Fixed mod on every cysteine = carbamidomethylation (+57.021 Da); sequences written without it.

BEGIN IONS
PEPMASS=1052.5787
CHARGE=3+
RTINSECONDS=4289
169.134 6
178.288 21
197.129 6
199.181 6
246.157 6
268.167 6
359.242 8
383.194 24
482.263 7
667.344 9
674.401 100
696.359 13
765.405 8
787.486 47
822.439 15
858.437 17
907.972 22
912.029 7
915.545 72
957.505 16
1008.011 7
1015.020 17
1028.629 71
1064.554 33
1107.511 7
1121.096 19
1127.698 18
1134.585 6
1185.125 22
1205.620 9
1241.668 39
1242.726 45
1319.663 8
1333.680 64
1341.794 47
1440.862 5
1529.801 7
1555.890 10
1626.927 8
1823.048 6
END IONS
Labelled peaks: y2 +AR at 246.157; y3 +L at 359.242; y6 +PAF at 674.401; y7 +L at 787.486; y8 +Q at 915.545; y9 +I at 1028.629; y10 +V at 1127.698; y11 +D at 1242.726; y12 +V at 1341.794; y13 +V at 1440.862; y14 +D at 1555.890; y15 +A at 1626.927; y17 +PV at 1823.048; y17 2+ at 912.029; b7 at 822.439; b10 +PSQ at 1134.585; b11 +A at 1205.620; b12 +Q at 1333.680; b12 2+ at 667.344; b14 +PV at 1529.801; b14 2+ at 765.405; b16 2+ +AD at 858.437; b17 2+ +V at 907.972; b18 2+ +V at 957.505; b19 2+ +D at 1015.020; b20 2+ +V at 1064.554; b21 2+ +I at 1121.096; b22 2+ +Q at 1185.125; b23 2+ +L at 1241.668; a2 at 199.181; internal-PV-CO at 169.134; internal-PV at 197.129; internal-PVA at 268.167; internal-PVAD at 383.194; internal-PVADV at 482.263
Potential peptides:
#1 IITDVHE(+14.02)PSQAQPVADVVDVIQLPAFLAR | 0.60
#2 IITD(+14.02)VHEPSQAQPVADVVDVIQLPAFLAR | 0.25
#3 anything else | 0.15
These differ only in where the modification sits.
Neutral mass: 3154.714 Da

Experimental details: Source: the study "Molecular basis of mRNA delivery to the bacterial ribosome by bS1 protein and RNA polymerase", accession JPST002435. organism=Escherichia coli. Peptides were produced with trypsin as the protease. MS instrument: Orbitrap Fusion Lumos | fragmentation: HCD.